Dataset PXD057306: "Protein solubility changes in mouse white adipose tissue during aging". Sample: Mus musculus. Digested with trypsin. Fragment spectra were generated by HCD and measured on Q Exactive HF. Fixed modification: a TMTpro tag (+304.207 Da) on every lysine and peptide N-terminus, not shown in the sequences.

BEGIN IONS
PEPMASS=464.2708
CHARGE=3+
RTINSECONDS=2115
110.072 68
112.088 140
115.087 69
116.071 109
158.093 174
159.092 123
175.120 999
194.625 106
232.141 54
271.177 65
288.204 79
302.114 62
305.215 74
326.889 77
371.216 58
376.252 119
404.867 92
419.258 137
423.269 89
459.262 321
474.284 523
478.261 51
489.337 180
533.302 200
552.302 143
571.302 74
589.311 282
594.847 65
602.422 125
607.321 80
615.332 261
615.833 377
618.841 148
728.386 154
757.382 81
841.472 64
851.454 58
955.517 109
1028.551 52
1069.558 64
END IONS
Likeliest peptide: NNLRDWLR
Posterior probability: 99%
Modifications: only the fixed ones
Molecular formula: C55[13C]7H100N18[15N]2O16
Calculated monoisotopic mass: 1389.7802 Da
Precursor mass error: +7.5 ppm
Explained intensity: 62%
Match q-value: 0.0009
Neutral mass: 1389.791 Da
Residues whose order the peaks leave open: L3-R4
Peak identities:
112.088: imm(R-NH3)
158.093: y1-NH3
159.092: imm(W)
175.120: y1
271.177: y2-NH3
288.204: y2
302.114: internal-DW
305.215: tag ion
419.258: b1
459.262: b5^2
474.284: y3
478.261: y7-NH3^2
533.302: b2
552.302: b6^2
571.302: y4-H2O
589.311: y4
728.386: y5-NH3
841.472: y6-NH3
955.517: y7-NH3